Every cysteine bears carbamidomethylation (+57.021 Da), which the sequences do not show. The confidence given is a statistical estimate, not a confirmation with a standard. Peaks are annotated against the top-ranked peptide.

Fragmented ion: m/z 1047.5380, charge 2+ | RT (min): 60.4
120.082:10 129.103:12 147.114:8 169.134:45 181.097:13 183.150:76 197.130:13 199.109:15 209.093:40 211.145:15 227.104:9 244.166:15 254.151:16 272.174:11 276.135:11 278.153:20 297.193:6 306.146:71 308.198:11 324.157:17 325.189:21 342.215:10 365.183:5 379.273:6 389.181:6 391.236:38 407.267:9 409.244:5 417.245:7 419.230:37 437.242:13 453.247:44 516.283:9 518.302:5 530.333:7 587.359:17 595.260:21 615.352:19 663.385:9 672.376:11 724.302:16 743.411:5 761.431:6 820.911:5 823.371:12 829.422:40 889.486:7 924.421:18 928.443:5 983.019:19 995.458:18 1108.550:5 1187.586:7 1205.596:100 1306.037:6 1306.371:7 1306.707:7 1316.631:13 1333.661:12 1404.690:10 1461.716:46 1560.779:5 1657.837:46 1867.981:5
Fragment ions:
y1+ +K: 147.114
y2+ +M: 278.153
y5+ +GME: 595.260
y6+ +E: 724.302
y7+ +V: 823.371
y8+ +T: 924.421
y9+ +A: 995.458
y10+ +L: 1108.550
y11+ +P: 1205.596
y12+ +Q: 1333.661
y13+ +A: 1404.690
y14+ +G: 1461.716
y15+ +V: 1560.779
y16+ +P: 1657.837
y16++: 829.422
y18+ +PL: 1867.981
y19++ +P: 983.019
b2+ +EP: 227.104
b3+ +P: 324.157
b4+ +L: 437.242
b8+: 761.431
b9+ +Q: 889.486
y1-H2O+: 129.103
y11-H2O+: 1187.586
y12-NH3+: 1316.631
y16-NH3++: 820.911
b2-H2O+: 209.093
b3-H2O+: 306.146
b4-H2O+: 419.230
b5-H2O+: 516.283
b6-H2O+: 615.352
b7-H2O+: 672.376
b8-H2O+: 743.411
a2+: 199.109
a4+: 409.244
internal-PV-CO: 169.134
internal-PL-CO: 183.150
internal-PV: 197.130
internal-PL: 211.145
internal-PVG: 254.151
internal-PPL: 308.198
internal-PVGA: 325.189
internal-PLPV: 407.267
internal-PVGAQ: 453.247
Top hit: EPPLPVGAQPLATVEGMEMK (99%)
Modified residues: none; Share of listed intensity explained: 83%; Bonds covered: 17 of 19; Taxon: Homo sapiens; Order not fixed by the main ion series: G16-E18

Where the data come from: Taxonomy: Homo sapiens. Peptides were produced with trypsin as the protease. The spectra were recorded with HCD fragmentation.